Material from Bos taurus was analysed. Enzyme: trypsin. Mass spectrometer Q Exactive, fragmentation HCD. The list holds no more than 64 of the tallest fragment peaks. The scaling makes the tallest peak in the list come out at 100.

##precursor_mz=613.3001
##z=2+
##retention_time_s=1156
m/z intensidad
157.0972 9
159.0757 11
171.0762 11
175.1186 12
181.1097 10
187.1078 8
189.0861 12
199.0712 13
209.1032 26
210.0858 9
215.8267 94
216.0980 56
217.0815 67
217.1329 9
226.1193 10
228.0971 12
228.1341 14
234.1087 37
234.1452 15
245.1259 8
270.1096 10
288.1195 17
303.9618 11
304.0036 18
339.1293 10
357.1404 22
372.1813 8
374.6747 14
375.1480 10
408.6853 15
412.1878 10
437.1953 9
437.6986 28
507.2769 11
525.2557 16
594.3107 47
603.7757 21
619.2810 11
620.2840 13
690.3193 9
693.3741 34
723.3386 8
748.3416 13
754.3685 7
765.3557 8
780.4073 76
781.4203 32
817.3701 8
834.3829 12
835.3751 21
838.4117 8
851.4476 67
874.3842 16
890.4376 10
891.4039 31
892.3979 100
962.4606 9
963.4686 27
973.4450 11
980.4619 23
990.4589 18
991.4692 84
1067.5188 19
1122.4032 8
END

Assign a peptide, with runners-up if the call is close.
#1 ASSEASVSSSVSK: 0.99

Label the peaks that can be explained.
159.0757 [b2+], 228.0971 [b3-H2O+], 234.1452 [y2+], 270.1096 [SEA-H2O internal], 288.1195 [SEA internal], 357.1404 [b4-H2O+], 375.1480 [b4+], 507.2769 [y5+], 525.2557 [y11-H2O++], 594.3107 [y6+], 693.3741 [y7+], 780.4073 [y8+], 851.4476 [y9+], 962.4606 [y10-H2O+], 963.4686 [y10-NH3+], 1067.5188 [y11+]

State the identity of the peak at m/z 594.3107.
m/z 594.3107 is identified as y6+, representing the last 6 residues (SSSVSK), charge 1+.